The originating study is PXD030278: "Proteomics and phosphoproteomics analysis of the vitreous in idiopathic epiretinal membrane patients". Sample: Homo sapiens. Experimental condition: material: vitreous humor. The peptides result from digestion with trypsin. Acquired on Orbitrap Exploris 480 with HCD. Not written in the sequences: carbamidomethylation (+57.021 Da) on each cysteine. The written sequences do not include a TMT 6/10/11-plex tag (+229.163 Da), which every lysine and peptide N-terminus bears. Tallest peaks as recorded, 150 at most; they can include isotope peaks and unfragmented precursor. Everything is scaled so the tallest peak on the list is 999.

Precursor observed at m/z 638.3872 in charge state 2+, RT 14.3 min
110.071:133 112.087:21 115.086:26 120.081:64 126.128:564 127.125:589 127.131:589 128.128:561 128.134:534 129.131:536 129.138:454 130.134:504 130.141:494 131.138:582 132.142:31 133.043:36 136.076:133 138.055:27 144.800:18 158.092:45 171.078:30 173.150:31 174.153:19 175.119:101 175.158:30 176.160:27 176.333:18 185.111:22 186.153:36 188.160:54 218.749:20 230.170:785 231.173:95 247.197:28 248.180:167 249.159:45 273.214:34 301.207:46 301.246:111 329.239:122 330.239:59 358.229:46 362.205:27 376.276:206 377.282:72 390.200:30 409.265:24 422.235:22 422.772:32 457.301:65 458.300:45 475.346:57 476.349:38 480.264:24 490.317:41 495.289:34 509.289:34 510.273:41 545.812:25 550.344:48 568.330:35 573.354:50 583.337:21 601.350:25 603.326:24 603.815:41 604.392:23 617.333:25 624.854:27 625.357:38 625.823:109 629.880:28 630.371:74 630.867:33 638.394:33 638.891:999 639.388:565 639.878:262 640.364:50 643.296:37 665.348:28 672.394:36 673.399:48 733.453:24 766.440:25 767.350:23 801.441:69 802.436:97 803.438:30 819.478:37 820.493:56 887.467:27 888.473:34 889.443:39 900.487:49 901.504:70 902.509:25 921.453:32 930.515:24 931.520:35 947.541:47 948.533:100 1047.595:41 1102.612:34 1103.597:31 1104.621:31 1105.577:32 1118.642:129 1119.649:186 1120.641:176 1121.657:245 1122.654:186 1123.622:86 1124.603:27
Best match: VQSGAEVK
Confidence in the match: very high, 98%
Alternative assignments: none in contention
PTMs: only the fixed ones | Chemical formula: C50[13C]8H100N12[15N]2O17 | Monoisotopic mass: 1274.7600 Da | Precursor error: -0.1 ppm | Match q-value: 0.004 | Peptide ends: one end was not made by the enzyme | Order not fixed by the main ion series: S3-G4
Peaks accounted for:
| m/z | ion |
|---|---|
| 230.17 | cleaved tag |
| 127.13 | reporter ion |
| 127.13 | reporter ion |
| 131.14 | reporter ion |
| 126.13 | reporter ion |
| 128.13 | reporter ion |
| 129.13 | reporter ion |
| 128.13 | reporter ion |
| 130.13 | reporter ion |
| 130.14 | reporter ion |
| 129.14 | reporter ion |
| 376.28 | y1 |
| 329.24 | b1 |
| 301.25 | a1 |
| 231.17 | cleaved tag iso1 |
| 377.28 | y1 iso1 |
| 801.44 | b6 |
| 457.30 | b2 |
| 330.24 | b1 iso1 |
| 475.35 | y2 |
| 900.49 | b7 |
| 947.54 | y7 |
| 476.35 | y2 iso1 |
| 819.48 | y6 |
| 672.39 | b5 |
| 638.39 | p²⁺ |
| 132.14 | reporter ion iso1 |
| 629.88 | p-NH3²⁺ |
| 601.35 | b4 |
| 930.52 | y7-NH3 |
| 604.39 | y3 |
| 583.34 | b4-H2O |